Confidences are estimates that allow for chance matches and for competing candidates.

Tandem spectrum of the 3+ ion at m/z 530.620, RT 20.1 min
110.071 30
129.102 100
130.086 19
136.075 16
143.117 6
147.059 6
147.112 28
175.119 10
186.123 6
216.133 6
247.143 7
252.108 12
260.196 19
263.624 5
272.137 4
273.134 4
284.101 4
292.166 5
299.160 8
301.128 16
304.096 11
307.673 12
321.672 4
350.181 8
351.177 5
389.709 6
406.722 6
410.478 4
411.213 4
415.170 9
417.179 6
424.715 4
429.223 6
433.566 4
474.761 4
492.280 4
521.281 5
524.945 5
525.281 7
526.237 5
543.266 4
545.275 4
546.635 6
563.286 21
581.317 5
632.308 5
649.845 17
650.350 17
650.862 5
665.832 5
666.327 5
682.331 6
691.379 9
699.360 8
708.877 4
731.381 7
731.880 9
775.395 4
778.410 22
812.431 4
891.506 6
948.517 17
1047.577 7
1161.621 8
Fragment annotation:
mz,ion
147.11,y1
260.20,y2
563.29,y4
691.38,y5
778.41,y6
389.71,y6++
891.51,y7
948.52,y8
474.76,y8++
1047.58,y9
1161.62,y10
581.32,y10++
649.85,y11++
433.57,y11+++
731.38,y12++
292.17,b2
429.22,b3
543.27,b4
272.14,b4++
321.67,b5++
699.36,b6
350.18,b6++
812.43,b7
406.72,b7++
665.83,b11++
129.10,y1-H2O
130.09,y1-NH3
545.28,y4-H2O
411.21,b3-H2O
526.24,b4-NH3
263.62,b4-NH3++
682.33,b6-NH3
524.95,prec-NH3+++
216.13,internal SK
252.11,internal HN
273.13,internal YH-CO
301.13,internal YH
304.10,internal C(pam)E
351.18,internal HNV
415.17,internal YHN
417.18,internal C(pam)EI
110.07,imm(H)
136.08,imm(Y)
525.28,prec-NH3+++ iso1
650.35,y11++ iso1
666.33,b11++ iso1
731.88,y12++ iso1
Interpretation: KYHNVGLSKC(pam)EIK
Chance of being right: 75%
Other contenders: another sequence or form 25%
Precursor neutral mass: 1588.838 Da

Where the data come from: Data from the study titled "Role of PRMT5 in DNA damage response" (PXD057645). The sample is from Homo sapiens. Proteins were subjected to digestion with trypsin. Fragment spectra were generated by HCD and measured on Orbitrap Exploris 240.